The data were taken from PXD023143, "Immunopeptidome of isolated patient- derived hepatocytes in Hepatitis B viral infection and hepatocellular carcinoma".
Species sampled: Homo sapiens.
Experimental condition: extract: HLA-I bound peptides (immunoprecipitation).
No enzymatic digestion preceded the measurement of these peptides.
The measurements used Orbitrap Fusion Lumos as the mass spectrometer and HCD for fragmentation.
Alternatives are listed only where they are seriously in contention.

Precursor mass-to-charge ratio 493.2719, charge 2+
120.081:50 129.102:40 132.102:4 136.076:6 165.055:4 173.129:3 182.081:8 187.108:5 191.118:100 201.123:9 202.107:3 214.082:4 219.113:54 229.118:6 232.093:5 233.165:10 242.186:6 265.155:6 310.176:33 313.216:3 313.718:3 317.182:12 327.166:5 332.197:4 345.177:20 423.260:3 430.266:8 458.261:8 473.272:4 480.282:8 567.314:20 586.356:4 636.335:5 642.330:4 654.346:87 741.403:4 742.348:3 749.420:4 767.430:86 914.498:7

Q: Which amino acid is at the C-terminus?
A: That is tyrosine (Y).

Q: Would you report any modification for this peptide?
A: No, none to report.

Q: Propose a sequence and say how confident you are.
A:
#1 AFISSGLKY, 0.99

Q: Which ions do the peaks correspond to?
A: immonium F at 120.081, immonium Y at 136.076, int. IS-CO at 173.129, y1 at 182.081, a2 at 191.118, int. IS at 201.123, int. SSG-H2O at 214.082, b2 at 219.113, int. SSG at 232.093, int. LK at 242.186, y2 at 310.176, b3 at 332.197, int. ISSG at 345.177, y3 at 423.260, y4 at 480.282, y5 at 567.314, y6-H2O at 636.335, y6 at 654.346, y7-H2O at 749.420, y7 at 767.430, y8 at 914.498